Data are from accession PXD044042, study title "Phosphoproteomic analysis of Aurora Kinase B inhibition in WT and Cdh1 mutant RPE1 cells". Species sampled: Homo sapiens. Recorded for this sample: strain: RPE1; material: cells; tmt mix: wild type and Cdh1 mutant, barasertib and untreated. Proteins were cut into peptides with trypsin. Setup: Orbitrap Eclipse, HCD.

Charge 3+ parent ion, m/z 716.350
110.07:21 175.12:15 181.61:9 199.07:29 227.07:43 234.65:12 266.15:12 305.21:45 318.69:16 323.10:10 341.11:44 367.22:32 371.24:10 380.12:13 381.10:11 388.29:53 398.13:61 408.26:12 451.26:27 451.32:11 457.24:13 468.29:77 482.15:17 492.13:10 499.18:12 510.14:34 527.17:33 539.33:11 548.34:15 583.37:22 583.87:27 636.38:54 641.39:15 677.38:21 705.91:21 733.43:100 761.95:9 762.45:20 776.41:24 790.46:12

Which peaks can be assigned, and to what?
175.12 = y1 +R | 371.24 = y3 +PV | 468.29 = y4 +P | 234.65 = y4++ | 539.33 = y5 +A | 636.38 = y6 +P | 318.69 = y6++ | 733.43 = y7 +P | 367.22 = y7++ | 583.37 = y8++ +K[+304.2071] | 761.95 = y11++ +LED | 451.26 = y4-NH3 | 227.07 = b2-H3PO4 | 341.11 = b3-H3PO4 | 398.13 = b4-H3PO4 | 527.17 = b5-H3PO4 | 266.15 = int(PPA) | 548.34 = int(DK[+304.2071]) | 677.38 = int(EDK[+304.2071]) | 790.46 = int(LEDK[+304.2071]) | 305.21 = intact tag | 583.87 = y8++ 13C

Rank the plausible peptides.
[+42.0106]-S[+79.9663]DNGELEDK[+304.2071]PPAPPVR (confident, 99%)